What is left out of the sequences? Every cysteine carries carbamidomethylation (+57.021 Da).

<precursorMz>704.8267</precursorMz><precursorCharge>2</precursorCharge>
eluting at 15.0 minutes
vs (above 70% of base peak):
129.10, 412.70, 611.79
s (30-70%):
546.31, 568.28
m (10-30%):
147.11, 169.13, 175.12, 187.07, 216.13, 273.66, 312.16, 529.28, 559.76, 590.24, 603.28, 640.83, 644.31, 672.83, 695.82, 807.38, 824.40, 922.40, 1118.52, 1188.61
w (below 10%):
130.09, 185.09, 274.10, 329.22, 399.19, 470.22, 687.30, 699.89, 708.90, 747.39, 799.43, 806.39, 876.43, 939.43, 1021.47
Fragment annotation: y1 (175.12), y5 (546.31), y7 (824.40), y7(2+) (412.70), y8 (939.43), y10(2+) (568.28), y11(2+) (611.79), b2 (187.07), b3 (274.10), b5 (470.22), y5-17 (529.28), y6-17 (644.31), y7-18 (806.39), y7-17 (807.38), y8-17 (922.40), y9-17 (1021.47), y10-17 (1118.52), y10-17(2+) (559.76), y11-17(2+) (603.28), parent-18(2+) (695.82), internal SP (185.09), internal PVD (312.16), internal SPVD (399.19), internal PVDYD (590.24)
Match: GESPVDYDGGRTR
P(correct): 0.99
Modified residues: none
Molecular formula: C57H89N19O23
Precursor error: +0.7 ppm
Intensity explained: 67%
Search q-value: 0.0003
Protein match: Protein disulfide-isomerase A6 (PDIA6, Q15084)
Location: 246-258
Observed mass: 1407.639 Da

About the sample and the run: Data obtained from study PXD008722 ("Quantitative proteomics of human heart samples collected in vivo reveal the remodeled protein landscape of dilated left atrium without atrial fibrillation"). The biological material was derived from Homo sapiens. Sample conditions: material: right atrium biopsy; clinical group: mitral valve regurgitation; fraction: 10. Protein digestion was performed with trypsin. Mass spectrometer Q Exactive, fragmentation HCD.